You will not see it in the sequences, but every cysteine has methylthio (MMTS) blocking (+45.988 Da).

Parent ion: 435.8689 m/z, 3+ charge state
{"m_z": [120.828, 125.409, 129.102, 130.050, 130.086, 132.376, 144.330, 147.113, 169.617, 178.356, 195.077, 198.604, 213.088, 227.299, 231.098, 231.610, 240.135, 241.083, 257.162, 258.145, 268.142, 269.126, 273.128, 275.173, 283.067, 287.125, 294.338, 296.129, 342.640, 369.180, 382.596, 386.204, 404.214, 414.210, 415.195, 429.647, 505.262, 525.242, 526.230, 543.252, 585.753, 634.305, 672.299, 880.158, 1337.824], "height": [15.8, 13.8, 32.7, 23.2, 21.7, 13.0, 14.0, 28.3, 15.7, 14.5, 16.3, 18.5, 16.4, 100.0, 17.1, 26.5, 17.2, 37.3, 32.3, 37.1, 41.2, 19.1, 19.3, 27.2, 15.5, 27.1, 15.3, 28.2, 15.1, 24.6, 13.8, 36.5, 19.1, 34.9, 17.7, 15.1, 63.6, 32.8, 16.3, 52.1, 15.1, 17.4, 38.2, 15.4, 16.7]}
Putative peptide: EREQEETEQK - 0.99
Theoretical neutral mass: 1304.5844 Da; Share of listed intensity explained: 52%; Neutral mass: 1304.585 Da
Assignments: y(1)-H2O 129.102, y(1)-NH3 130.086, y(1) 147.113, internal ET-H2O 213.088, internal ET 231.098, y(2)-H2O 257.162, y(2)-NH3 258.145, b(2)-H2O 268.142, b(2)-NH3 269.126, y(2) 275.173, y(3)-H2O 386.204, y(3) 404.214, internal REQ 414.210, b(3) 415.195, y(4) 505.262, b(4)-H2O 525.242, b(4)-NH3 526.230, b(4) 543.252, y(5) 634.305, b(5) 672.299

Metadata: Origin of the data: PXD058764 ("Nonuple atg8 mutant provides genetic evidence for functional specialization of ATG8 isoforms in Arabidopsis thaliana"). Species: Arabidopsis thaliana. Experimental condition: strain: Col-0; material: seedlings, 7-day-old; extract: streptavidin pull-down of biotinylated proteins, on-bead trypsin digest. The protease used was trypsin. Peptides were fragmented with HCD and the spectra were recorded on Orbitrap Exploris 480.